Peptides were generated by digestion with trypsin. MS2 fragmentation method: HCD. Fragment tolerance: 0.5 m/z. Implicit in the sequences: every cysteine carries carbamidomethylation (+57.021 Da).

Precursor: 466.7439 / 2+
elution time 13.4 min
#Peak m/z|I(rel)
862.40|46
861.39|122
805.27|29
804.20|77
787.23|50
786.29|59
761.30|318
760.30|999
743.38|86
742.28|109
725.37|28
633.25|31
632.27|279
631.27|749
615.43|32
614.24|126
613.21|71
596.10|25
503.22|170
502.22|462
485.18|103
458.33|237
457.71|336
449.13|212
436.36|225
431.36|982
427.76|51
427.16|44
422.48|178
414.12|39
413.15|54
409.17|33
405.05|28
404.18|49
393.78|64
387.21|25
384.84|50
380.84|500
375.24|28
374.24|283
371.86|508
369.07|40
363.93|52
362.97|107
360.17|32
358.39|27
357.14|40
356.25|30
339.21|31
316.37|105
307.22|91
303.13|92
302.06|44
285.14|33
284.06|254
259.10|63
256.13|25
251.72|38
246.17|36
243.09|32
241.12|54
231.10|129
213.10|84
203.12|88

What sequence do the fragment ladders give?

Precursor at m/z 466.7439 and 2+, hence neutral mass 931.473 Da.

y series | from C-terminus | start H2O + H+ (19.018):
y2 303.13: +284.11 = a gap consistent with F + H, or H + M(+15.99), or K/Q + R
y3 374.24: +71.11 = A
y4 502.22: +127.98 = K/Q
y5 631.27: +129.05 = E
y6 760.30: +129.03 = E
y7 861.39: +101.09 = T
MH+ exceeds the last y ion by 71.09, corresponding to A

Reading the b ions from the N-terminus, with a proton (1.007) as the start:
b? 302.06: +301.05 = a gap consistent with D + W
b? 786.29: +484.23 = unidentified residues
From the final b ion to the full peptide (MH+, water subtracted): 128.18 = K/Q

b 786.29 plus y 303.13 differs from the neutral mass plus two protons by 155.93 = R

Assigned peptide ATEEQARK, theoretical mass 931.472 Da. The masses do not tell K from Q, so that choice is not read from the ladders.

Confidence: 0.99
Ions assigned: 284.06 -> b3-18, 302.06 -> b3, 303.13 -> y2, 307.22 -> y5-18^2, 316.37 -> y5^2, 356.25 -> y3-18, 357.14 -> y3-17, 374.24 -> y3, 375.24 -> y3 13C, 380.84 -> y6^2, 413.15 -> b4-18, 431.36 -> y7^2, 457.71 -> prec-18^2, 485.18 -> y4-17, 502.22 -> y4, 503.22 -> y4 13C, 614.24 -> y5-17, 615.43 -> y5-17 13C, 631.27 -> y5, 632.27 -> y5 13C, 742.28 -> y6-18, 760.30 -> y6, 761.30 -> y6 13C, 786.29 -> b7, 861.39 -> y7, 862.40 -> y7 13C